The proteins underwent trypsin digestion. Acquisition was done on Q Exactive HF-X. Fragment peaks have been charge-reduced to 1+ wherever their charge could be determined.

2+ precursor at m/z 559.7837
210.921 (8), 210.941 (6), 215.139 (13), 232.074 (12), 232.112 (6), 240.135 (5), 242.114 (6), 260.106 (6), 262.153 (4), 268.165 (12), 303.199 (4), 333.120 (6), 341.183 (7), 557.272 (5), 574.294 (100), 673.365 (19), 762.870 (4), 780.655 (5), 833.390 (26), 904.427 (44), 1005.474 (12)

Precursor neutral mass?
Mass (neutral) 1117.553 Da, computed as (m/z − 1.00728) × 2.

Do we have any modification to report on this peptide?
Yes, this peptide has carbamidomethylation on C4.

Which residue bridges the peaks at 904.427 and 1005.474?
Delta = 101.047; match: threonine (T) (residue mass 101.048).

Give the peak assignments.
574.294 y5
904.427 y8
833.390 y7
673.365 y6
215.139 b2
268.165 b3-H2O
232.074 internal-AC[+57.0215]
1005.474 y9
333.120 internal-TAC[+57.0215]
232.112 internal-C[+57.0215]V-CO
260.106 internal-C[+57.0215]V
557.272 y5-NH3
262.153 y2

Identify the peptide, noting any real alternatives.
1. ITAC[+57.0215]VPSQSR (confidence 0.99)

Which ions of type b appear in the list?
b2.